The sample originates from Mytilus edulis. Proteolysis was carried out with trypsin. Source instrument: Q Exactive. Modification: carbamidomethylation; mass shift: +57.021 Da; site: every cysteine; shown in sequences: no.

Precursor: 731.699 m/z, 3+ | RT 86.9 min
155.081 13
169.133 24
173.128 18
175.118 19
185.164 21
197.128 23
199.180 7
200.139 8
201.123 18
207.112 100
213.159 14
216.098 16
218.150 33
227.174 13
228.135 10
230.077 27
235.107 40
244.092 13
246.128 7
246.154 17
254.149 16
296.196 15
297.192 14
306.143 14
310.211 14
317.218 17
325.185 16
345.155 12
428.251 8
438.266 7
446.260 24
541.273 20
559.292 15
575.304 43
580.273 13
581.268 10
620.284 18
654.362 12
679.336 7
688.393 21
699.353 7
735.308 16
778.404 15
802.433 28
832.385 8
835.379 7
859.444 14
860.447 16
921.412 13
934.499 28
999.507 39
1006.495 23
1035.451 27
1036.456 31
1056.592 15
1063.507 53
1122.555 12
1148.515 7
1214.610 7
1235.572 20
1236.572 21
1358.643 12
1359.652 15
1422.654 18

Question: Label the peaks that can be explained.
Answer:
218.150,y2 +AK
317.218,y3 +V
446.260,y4 +E
575.304,y5 +E
688.393,y6 +I
802.433,y7 +N
1006.495,y9 +GM(ox)
1063.507,y10 +G
1422.654,y14
235.107,b2 +SF
306.143,b3 +A
559.292,b6 +GPV
200.139,y2-H2O
201.123,y2-NH3
428.251,y4-H2O
999.507,y10-CH4SO
345.155,b4-H2O
541.273,b6-H2O
654.362,b7-H2O
207.112,a2
155.081,int(GP)
169.133,int(PV-CO)
185.164,int(VL-CO)
197.128,int(PV)
213.159,int(VL)
216.098,int(SQ)
228.135,int(NI)
254.149,int(GPV)
310.211,int(PVL)
325.185,int(AGPV)

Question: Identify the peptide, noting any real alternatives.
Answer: SFAGPVLVGSSQGGM(ox)NIEEVAK, probability 0.99

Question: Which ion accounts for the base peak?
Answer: That peak, m/z 207.112, is a2: the first 2 residues (SF), charge 1+, minus CO.

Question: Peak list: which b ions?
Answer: b2, b3 and b6.

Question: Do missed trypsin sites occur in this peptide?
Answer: Missed cleavages: none.